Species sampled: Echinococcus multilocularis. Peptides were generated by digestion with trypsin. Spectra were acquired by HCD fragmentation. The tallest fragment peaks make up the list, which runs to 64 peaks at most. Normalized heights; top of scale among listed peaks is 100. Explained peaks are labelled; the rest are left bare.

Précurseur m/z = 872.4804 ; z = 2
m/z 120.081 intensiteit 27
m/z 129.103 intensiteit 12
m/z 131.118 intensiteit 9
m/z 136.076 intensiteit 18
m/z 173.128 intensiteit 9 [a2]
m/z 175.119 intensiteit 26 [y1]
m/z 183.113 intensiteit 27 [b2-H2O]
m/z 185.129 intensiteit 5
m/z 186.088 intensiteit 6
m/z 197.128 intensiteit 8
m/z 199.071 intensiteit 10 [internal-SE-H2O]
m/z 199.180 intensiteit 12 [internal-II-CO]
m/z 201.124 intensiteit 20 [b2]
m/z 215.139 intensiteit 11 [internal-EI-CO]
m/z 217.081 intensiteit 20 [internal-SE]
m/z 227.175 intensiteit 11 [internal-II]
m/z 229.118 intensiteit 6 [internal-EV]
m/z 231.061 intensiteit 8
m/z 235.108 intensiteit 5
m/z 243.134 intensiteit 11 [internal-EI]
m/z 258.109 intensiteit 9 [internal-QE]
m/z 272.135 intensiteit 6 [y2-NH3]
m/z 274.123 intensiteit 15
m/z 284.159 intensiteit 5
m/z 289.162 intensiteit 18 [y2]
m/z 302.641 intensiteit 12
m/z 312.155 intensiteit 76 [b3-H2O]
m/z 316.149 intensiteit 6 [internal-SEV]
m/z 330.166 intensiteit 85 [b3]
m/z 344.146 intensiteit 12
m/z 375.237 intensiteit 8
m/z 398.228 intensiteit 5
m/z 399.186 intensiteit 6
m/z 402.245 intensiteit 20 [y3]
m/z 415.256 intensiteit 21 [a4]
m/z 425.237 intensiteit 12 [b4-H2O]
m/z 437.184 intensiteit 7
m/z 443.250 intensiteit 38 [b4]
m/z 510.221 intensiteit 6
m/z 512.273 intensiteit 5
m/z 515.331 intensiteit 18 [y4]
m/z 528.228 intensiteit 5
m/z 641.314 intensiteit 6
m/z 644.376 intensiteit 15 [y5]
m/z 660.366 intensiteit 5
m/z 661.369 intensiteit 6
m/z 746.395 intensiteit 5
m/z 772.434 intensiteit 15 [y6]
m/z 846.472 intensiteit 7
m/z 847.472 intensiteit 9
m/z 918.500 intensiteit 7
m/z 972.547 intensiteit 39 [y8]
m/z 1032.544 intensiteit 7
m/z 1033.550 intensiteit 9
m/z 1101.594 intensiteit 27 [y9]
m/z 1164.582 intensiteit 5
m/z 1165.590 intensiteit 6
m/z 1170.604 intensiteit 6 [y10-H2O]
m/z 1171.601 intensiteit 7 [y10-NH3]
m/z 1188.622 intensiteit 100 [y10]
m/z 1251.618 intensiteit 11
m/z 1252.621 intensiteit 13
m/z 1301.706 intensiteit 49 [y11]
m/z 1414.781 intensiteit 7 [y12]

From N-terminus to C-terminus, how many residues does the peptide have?
Residues: 15.

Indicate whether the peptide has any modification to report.
No, nothing to report.

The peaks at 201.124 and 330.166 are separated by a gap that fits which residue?
Difference 129.042, in line with glutamate (E) (residue mass 129.043).

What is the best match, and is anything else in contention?
ISEIISEVTQEIINR
P(correct): 0.99

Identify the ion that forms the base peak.
m/z: 1188.622 | Ion: y10 | Description: the last 10 residues (SEVTQEIINR), charge 1+

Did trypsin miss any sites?
Zero.

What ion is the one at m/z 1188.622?
The peak at m/z 1188.622 is the ion y10, which here means the last 10 residues (SEVTQEIINR), charge 1+.

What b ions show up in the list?
b2, b3 and b4.